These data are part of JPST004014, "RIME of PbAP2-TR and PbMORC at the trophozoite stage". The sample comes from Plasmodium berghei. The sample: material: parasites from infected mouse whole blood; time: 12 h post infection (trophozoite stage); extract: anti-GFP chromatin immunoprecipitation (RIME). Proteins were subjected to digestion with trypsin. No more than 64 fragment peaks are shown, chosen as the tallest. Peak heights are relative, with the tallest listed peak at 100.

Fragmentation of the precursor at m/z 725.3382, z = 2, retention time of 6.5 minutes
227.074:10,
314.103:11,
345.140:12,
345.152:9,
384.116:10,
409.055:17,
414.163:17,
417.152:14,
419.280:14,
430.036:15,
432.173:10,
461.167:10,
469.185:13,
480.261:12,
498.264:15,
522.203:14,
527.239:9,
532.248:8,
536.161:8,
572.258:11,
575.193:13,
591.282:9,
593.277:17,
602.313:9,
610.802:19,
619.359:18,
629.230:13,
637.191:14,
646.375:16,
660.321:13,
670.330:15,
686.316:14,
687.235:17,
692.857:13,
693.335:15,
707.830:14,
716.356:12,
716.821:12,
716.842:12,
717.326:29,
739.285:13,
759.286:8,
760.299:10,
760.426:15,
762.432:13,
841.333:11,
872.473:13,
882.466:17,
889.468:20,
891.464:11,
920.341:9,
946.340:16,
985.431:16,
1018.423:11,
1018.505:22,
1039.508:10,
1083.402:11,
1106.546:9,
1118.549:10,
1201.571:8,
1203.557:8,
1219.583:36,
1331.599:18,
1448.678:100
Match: TENSEENDLSLAK
Assignment confidence: 99%
Elemental formula: C58H96N16O27; Calculated mass: 1448.6631 Da; Error: -0.9 ppm; Cleavages seen: 6 of 12; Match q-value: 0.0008; Species: Plasmodium berghei; Order taken from the database: T1-E2, D8-K13
Identified fragments:
ion	m/z
y(11)	1219.583
y(9)	1018.505
y(8)	889.468
y(12)-NH3	1331.599
b(4)-H2O	414.163
y(6)	646.375
y(7)	760.426
p-NH3^2	716.821
b(3)	345.140
b(4)	432.173
y(11)-H2O	1201.571